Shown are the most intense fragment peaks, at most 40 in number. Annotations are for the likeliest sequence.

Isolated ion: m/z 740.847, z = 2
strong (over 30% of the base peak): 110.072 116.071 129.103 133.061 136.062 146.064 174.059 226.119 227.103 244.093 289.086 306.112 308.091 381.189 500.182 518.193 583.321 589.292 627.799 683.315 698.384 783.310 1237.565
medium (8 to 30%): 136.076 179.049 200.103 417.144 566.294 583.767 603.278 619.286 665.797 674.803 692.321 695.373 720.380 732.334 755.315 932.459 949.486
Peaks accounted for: 116.071 is y1 +P, 698.384 is y7, 174.059 is b1 +[+42.0106]-M, 289.086 is b2 +D, 417.144 is b3 +Q, 518.193 is b4 +T, 783.310 is b6 +QH, 583.767 is b10++, 1237.565 is b11 +A, 619.286 is b11++, 683.315 is b12++ +Q, 226.119 is y2-H2O, 227.103 is y2-NH3, 583.321 is y6-H2O, 500.182 is b4-H2O, 674.803 is b12-NH3++, 146.064 is a1, 755.315 is a6, 732.334 is precursor-NH3++, 200.103 is internal AQ, 244.093 is internal DQ, 110.072 is Imm-H
Shortlist:
1) [+42.0106]-MDQTQHPSKAAQP [99%]
Chemical formula: C61H97N19O22S | Monoisotopic mass: 1479.6776 Da | Intensity explained: 63% | Source protein: Solute carrier organic anion transporter family member 1B2 (Slco1b2, Q9JJL3) | Location: 1-13 | Neutral mass: 1479.679 Da | Residues the ladder does not order: Q5-H6, P7-A10

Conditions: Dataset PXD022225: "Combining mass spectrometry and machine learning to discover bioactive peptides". Species sampled: Mus musculus. Protease treatment was omitted before the peptides were measured. Precursor fragmentation: HCD.